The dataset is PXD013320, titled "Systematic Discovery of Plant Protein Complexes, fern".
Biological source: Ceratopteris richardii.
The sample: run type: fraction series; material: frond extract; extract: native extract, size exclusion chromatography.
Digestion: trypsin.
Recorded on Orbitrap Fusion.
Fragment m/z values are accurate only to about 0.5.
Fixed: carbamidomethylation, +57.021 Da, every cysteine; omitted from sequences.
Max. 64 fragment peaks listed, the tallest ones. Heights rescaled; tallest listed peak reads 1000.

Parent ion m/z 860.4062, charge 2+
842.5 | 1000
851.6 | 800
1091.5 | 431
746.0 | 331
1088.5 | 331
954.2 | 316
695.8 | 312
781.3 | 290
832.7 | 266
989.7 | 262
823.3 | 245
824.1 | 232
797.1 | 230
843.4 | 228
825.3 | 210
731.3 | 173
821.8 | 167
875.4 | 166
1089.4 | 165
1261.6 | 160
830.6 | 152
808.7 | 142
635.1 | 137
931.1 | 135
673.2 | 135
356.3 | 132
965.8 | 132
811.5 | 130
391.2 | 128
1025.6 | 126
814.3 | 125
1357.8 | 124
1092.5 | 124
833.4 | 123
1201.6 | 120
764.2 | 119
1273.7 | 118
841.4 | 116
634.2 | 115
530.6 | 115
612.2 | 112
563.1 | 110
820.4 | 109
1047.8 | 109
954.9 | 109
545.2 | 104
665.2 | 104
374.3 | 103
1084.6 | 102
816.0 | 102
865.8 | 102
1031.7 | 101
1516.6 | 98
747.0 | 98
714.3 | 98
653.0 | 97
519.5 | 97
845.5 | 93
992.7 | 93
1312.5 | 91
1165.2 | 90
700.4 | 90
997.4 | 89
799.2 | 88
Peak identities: 391.2 = b3 | 714.3 = b6-NH3 | 731.3 = b6 | 845.5 = b7 | 851.6 = parent-H2O++ | 875.4 = y8 | 1088.5 = y10 | 1089.4 = y10 iso1 | 1201.6 = y11 | 1273.7 = b11
Sequence: QMMQIVNEPDSVSNK (confident)
Mods: none; Formula: C70H118N20O26S2; Calculated mass: 1718.7968 Da; Error: +0.6 ppm; Intensity explained: 19%; Bonds covered: 6 of 14; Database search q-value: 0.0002; Organism: Ceratopteris richardii; Precursor neutral mass: 1718.798 Da; Order taken from the database: Q1-M3, E8-S11, V12-K15